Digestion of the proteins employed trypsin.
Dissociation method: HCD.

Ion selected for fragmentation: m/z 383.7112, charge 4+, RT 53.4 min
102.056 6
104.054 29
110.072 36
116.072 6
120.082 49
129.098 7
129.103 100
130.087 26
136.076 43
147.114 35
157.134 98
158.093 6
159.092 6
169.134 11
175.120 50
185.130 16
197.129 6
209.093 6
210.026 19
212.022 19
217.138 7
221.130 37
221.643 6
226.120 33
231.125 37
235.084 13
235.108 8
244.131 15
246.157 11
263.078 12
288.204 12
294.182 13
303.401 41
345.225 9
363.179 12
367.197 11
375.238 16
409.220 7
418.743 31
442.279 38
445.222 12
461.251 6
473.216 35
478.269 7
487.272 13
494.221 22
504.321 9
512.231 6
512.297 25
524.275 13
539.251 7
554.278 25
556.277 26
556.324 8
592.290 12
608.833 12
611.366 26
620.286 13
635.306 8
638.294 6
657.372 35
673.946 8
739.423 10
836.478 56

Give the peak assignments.
  175.120 y1
  375.238 y3
  512.297 y4
  611.366 y5
  739.423 y6
  836.478 y7
  418.743 y7^2
  487.272 y8^2
  608.833 y10^2
  185.130 b2
  158.093 y1-17
  478.269 y8-18^2
  157.134 a2
  363.179 internal HPQ
  512.231 internal MDKH
  104.054 imm M
  110.072 imm H

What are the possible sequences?
AIMDKHPQVHTVR (0.99)

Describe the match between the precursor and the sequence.
Calculation gives m/z 383.7095, hence an error of +4.4 ppm.

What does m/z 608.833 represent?
m/z 608.833 represents y10^2, namely the last 10 residues (DKHPQVHTVR), charge 2+.